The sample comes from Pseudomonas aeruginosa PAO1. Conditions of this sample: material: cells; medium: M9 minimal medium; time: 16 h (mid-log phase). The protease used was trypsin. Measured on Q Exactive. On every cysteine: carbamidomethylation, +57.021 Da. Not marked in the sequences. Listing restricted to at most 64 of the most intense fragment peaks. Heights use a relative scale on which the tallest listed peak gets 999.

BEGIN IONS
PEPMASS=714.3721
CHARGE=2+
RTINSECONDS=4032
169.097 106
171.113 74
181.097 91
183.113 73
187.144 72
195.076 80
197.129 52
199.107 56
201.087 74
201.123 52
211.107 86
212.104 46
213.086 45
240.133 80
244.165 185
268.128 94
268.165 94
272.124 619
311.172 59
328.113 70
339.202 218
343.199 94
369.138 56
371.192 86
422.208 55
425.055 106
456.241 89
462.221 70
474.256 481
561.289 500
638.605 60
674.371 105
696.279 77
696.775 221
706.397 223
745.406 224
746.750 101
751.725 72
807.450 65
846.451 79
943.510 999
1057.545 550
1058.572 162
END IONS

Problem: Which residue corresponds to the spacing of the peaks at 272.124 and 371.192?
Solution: It works out to 99.068, which fits valine (V) (residue mass 99.068).

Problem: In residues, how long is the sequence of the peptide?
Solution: Length: 14 residues.

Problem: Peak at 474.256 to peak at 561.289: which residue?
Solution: Subtraction gives 87.033, which matches the residue mass of serine (S) (87.032).

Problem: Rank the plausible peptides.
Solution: AAEVNPTAISPTEK
Posterior probability: 99%

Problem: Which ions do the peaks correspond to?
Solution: y4 = 474.256, y5 = 561.289, y6 = 674.371, y7 = 745.406, y8 = 846.451, y9 = 943.510, y10 = 1057.545, b3 = 272.124, b4 = 371.192, y4-H2O = 456.241, a4 = 343.199, internal PT-CO = 171.113, internal PT-H2O = 181.097, internal IS-H2O = 183.113, internal PT = 199.107, internal AE = 201.087, internal IS = 201.123, internal NP = 212.104, internal VNP = 311.172

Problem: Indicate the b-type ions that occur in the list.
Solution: b3 and b4.